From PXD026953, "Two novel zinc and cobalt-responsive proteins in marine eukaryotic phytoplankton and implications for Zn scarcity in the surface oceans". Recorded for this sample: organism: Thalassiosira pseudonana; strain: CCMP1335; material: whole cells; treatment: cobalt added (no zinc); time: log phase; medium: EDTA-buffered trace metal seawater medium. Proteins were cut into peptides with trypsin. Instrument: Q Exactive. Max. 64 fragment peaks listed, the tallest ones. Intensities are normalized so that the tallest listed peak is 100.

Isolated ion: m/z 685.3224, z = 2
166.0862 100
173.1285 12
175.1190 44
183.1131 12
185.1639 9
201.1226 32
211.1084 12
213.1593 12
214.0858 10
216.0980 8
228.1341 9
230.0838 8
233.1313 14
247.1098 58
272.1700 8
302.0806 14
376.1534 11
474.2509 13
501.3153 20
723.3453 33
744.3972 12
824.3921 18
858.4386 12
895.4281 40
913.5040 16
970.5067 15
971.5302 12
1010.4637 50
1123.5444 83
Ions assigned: 175.1190 y1 +R; 723.3453 y6; 824.3921 y7 +T; 895.4281 y8 +A; 1010.4637 y9 +D; 1123.5444 y10 +I; 247.1098 b2 +VM(ox); 183.1131 b2-CH4SO; 216.0980 internal SQ; 376.1534 internal M(ox)ID
Plausible peptides:
  VM(ox)IDATGESQFR [99%]
PTMs: oxidation on M2; Chemical formula: C57H92N16O21S; Precursor mass error: -3.0 ppm; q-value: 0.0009; Precursor neutral mass: 1368.630 Da